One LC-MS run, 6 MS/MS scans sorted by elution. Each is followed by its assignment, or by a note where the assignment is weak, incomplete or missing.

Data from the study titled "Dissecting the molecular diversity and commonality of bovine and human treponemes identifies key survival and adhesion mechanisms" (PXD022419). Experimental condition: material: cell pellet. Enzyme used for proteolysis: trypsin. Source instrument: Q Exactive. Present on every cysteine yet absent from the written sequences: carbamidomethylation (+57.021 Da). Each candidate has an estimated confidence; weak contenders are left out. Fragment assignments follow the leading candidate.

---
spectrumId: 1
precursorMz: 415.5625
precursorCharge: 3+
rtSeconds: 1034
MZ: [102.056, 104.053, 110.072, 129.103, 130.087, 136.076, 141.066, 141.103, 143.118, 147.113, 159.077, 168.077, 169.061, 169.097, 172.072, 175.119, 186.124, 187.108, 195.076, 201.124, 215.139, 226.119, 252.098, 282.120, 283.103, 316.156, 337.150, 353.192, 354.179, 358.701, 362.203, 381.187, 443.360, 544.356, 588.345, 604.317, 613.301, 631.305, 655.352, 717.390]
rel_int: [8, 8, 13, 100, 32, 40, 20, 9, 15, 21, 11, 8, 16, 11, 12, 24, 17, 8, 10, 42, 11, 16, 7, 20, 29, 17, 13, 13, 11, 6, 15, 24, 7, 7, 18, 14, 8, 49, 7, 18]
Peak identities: no ion series assigned
Top hit: unidentified

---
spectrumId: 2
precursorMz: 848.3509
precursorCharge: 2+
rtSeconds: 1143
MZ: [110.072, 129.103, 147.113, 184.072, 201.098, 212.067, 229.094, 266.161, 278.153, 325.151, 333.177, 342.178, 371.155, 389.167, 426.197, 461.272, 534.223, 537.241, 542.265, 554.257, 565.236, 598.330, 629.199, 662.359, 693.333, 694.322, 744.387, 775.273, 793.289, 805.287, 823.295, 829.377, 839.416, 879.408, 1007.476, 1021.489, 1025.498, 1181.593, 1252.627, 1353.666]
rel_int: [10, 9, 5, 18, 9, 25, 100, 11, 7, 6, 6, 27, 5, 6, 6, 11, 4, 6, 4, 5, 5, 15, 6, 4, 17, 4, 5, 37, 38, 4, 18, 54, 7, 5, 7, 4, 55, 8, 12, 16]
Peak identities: no ion series assigned
Top hit: no peptide assigned
Part of the spectrum fits: NNITAGVPNSEHKGEK (2+, m/z 847.93): y1 147.113, b2 229.094, y3 333.177, b3 342.178, y4 461.272, y5 598.330, y9 1025.498, y11 1181.593, y12 1252.627

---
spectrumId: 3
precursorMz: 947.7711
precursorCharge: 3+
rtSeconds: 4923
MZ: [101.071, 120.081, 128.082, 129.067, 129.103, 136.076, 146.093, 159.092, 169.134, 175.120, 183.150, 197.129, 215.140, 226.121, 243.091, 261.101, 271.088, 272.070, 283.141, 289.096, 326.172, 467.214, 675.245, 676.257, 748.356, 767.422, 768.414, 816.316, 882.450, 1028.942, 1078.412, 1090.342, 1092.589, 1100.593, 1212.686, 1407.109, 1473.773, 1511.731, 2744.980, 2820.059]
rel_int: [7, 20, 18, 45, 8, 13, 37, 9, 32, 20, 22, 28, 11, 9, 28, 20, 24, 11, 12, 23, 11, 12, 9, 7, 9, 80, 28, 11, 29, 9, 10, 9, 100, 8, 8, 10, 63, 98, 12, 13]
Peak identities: no ion series assigned
Top hit: none found

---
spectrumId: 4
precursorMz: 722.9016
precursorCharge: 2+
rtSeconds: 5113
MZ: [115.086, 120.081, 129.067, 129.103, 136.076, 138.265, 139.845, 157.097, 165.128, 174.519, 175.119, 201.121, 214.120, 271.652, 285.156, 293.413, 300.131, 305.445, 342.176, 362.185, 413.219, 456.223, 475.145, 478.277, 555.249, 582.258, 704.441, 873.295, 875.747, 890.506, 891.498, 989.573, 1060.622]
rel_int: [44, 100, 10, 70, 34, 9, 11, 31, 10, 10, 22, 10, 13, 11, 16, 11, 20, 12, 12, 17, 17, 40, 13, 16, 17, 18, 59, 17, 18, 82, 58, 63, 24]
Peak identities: no ion series assigned
Top hit: unassigned

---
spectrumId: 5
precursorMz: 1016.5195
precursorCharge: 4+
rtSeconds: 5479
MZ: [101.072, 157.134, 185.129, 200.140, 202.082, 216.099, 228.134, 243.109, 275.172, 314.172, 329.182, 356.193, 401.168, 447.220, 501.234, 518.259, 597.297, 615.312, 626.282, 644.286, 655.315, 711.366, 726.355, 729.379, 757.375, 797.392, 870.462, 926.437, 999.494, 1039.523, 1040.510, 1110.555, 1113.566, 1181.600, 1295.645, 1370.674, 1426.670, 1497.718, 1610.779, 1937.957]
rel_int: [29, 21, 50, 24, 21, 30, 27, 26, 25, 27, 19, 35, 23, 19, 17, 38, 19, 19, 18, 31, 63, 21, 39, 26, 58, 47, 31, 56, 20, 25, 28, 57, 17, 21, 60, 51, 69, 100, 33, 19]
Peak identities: no ion series assigned
Top hit: none found

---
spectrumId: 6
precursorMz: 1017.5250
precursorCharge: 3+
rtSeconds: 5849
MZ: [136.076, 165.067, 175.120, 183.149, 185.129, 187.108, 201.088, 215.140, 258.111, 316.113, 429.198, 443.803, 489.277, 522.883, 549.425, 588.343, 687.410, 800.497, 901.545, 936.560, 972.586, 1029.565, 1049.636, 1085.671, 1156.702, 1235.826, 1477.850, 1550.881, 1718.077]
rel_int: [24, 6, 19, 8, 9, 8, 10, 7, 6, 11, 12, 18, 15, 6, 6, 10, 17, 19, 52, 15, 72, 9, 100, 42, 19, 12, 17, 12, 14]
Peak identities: no ion series assigned
Top hit: no confident match
Part of the spectrum fits: IAQSGRPLLIIAEDVEGEALATLVVNSLR (3+, m/z 1016.58): y1 175.120, b2 185.129, y4 489.277, y5 588.343, y6 687.410, y7 800.497, y8 901.545, b9 936.560, y9 972.586, y10 1085.671, y11 1156.702